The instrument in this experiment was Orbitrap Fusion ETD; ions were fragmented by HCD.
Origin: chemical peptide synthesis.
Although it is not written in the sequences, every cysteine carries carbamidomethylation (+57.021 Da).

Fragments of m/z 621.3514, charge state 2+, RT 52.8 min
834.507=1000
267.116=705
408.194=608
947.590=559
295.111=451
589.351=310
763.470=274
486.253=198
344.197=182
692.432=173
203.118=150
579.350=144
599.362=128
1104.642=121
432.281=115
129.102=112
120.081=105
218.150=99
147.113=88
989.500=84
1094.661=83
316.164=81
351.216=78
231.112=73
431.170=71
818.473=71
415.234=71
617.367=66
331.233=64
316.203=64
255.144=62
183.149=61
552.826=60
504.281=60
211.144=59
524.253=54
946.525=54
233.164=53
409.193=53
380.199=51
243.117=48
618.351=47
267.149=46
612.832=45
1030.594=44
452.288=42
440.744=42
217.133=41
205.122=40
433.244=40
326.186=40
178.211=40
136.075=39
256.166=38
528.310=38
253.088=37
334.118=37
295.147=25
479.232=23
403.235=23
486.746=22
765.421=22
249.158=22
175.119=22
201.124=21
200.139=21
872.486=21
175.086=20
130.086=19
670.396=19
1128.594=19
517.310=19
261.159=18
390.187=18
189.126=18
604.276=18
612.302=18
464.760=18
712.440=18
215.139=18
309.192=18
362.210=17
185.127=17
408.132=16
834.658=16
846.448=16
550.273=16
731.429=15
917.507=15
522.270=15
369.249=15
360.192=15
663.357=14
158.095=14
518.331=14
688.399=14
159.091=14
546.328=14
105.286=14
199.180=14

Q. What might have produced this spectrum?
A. M(ox)FIAALFTIAK (0.99)

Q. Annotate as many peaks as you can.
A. 120.081 F immonium, 129.102 y(1)-H2O, 130.086 y(1)-NH3, 147.113 y(1), 185.127 internal-IA, 200.139 y(2)-H2O, 201.124 y(2)-NH3, 215.139 internal-TI, 218.150 y(2), 231.112 b(2)-CH4SO, 233.164 internal-FI-CO, 256.166 internal-IAA, 261.159 internal-FI, 267.116 a(2), 295.111 b(2), 331.233 y(3), 344.197 b(3)-CH4SO, 362.210 internal-LFT, 369.249 internal-IAAL, 380.199 a(3), 390.187 b(3)-H2O, 403.235 internal-FIAA, 408.194 b(3), 409.193 b(3) isotope, 415.234 b(4)-CH4SO, 432.281 y(4), 433.244 internal-ALFT, 479.232 b(4), 522.270 a(5), 550.273 b(5), 579.350 y(5), 589.351 prec-CH4SO^2+, 599.362 b(6)-CH4SO, 612.832 prec-NH3^2+, 663.357 b(6), 692.432 y(6), 763.470 y(7), 834.507 y(8), 947.590 y(9), 1094.661 y(10)

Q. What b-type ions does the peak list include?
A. b2, b3, b4, b5 and b6.

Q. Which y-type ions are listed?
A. y1, y2, y3, y4, y5, y6, y7, y8, y9 and y10.